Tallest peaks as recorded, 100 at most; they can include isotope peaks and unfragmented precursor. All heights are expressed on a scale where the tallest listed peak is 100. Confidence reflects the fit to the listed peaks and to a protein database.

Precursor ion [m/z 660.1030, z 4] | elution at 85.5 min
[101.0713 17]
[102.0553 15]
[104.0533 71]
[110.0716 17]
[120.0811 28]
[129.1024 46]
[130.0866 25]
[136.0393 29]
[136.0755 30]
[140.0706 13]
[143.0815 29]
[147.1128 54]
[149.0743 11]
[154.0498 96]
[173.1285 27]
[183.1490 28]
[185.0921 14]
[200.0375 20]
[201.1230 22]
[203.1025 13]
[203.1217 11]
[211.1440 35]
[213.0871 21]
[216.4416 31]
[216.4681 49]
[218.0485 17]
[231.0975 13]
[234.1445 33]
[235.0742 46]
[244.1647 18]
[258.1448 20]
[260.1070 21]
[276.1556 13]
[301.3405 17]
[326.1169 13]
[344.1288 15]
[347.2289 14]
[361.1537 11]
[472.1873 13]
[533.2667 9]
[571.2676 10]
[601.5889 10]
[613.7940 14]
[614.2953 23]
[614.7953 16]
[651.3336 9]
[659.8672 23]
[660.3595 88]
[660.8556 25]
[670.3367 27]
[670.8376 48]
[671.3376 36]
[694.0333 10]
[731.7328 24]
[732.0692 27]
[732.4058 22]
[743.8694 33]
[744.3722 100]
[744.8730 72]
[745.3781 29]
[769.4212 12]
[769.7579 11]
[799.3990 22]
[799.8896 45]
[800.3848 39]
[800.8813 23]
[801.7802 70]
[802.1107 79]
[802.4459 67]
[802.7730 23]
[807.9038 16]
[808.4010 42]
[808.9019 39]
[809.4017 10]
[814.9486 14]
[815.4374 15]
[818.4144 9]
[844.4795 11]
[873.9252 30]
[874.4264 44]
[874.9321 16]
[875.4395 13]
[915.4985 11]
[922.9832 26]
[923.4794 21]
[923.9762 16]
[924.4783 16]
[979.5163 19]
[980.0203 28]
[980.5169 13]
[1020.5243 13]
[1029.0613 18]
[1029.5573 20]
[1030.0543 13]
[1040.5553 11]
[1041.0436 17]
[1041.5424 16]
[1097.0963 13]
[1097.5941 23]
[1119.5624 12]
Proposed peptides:
1. SM[+15.9949]PLIGEHQVEDRQLITDLVISK	very likely, 90%
Modified residues: oxidation on M2; Molecular formula: C114H193N31O38S; Calculated mass: 2636.3844 Da; Cleavages seen: 7 of 22; Termini: one end was not made by the enzyme
Annotated peaks: {"147.11": "y1", "234.14": "y2", "347.23": "y3", "1040.56": "y18²⁺", "694.03": "y18³⁺", "1097.10": "y19²⁺", "731.73": "y19³⁺", "769.42": "y20³⁺", "801.78": "y21³⁺", "601.59": "y21⁴⁺", "235.07": "b2", "129.10": "y1-H2O", "130.09": "y1-NH3", "101.07": "Q immonium", "102.06": "E immonium", "104.05": "M immonium", "110.07": "H immonium", "732.07": "y19³⁺ M+1", "732.41": "y19³⁺ M+2", "769.76": "y20³⁺ M+1", "802.11": "y21³⁺ M+1", "802.45": "y21³⁺ M+2", "802.77": "y21³⁺ M+3", "1097.59": "y19²⁺ M+1"}

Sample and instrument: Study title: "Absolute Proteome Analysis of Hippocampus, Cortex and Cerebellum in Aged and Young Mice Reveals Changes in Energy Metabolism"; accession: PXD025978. The sample was taken from Mus musculus. Conditions of this sample: strain: C57BL/10J; extract: SDS lysate, MED FASP LysC and trypsin digest. Protein digestion was performed with trypsin. The mass spectrometer used was Q Exactive HF, with HCD as the fragmentation method.